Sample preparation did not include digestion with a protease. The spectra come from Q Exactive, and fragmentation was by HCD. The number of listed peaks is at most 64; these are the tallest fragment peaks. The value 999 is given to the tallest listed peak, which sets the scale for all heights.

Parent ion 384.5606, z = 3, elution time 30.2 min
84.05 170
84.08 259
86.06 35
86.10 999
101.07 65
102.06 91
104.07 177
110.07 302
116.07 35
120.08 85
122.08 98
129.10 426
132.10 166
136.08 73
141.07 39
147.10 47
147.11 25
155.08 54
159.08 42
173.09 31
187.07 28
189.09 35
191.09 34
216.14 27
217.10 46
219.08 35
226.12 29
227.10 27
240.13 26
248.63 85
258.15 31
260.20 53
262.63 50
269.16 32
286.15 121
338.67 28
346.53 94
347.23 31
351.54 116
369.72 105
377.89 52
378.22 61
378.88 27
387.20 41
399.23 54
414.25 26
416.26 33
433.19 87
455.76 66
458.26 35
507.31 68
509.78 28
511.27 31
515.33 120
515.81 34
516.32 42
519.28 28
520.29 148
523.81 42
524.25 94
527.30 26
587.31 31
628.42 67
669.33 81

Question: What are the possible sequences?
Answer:
1. RETHILRQV: 90%

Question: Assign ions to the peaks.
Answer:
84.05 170 immonium E-H2O
84.08 259 ?
86.06 35 ?
86.10 999 immonium L/I
101.07 65 immonium Q
102.06 91 immonium E
104.07 177 ?
110.07 302 immonium H
116.07 35 ?
120.08 85 ?
122.08 98 ?
129.10 426 ?
132.10 166 ?
136.08 73 ?
141.07 39 ?
147.10 47 ?
147.11 25 ?
155.08 54 ?
159.08 42 ?
173.09 31 ?
187.07 28 ?
189.09 35 ?
191.09 34 ?
216.14 27 ?
217.10 46 ?
219.08 35 ?
226.12 29 ?
227.10 27 ?
240.13 26 ?
248.63 85 ?
258.15 31 ?
260.20 53 ?
262.63 50 b4++
269.16 32 ?
286.15 121 b2+
338.67 28 ?
346.53 94 ?
347.23 31 ?
351.54 116 ?
369.72 105 ?
377.89 52 ?
378.22 61 ?
378.88 27 p-NH3+++
387.20 41 b3+
399.23 54 ?
414.25 26 ?
416.26 33 ?
433.19 87 ?
455.76 66 ?
458.26 35 ?
507.31 68 ?
509.78 28 ?
511.27 31 ?
515.33 120 y4+
515.81 34 ?
516.32 42 ?
519.28 28 ?
520.29 148 ?
523.81 42 ?
524.25 94 b4+
527.30 26 ?
587.31 31 ?
628.42 67 y5+
669.33 81 ?

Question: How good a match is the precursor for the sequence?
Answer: The calculated m/z comes out at 384.5596, for an error of +2.5 ppm.

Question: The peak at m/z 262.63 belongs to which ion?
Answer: mz=262.63; ion=b4++; description=the first 4 residues (RETH), charge 2+

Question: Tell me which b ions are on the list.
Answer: b2, b3 and b4.

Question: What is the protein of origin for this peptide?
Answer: Phosphorylase b kinase gamma catalytic chain, liver/testis isoform (PHKG2, P15735), residues 76 to 84.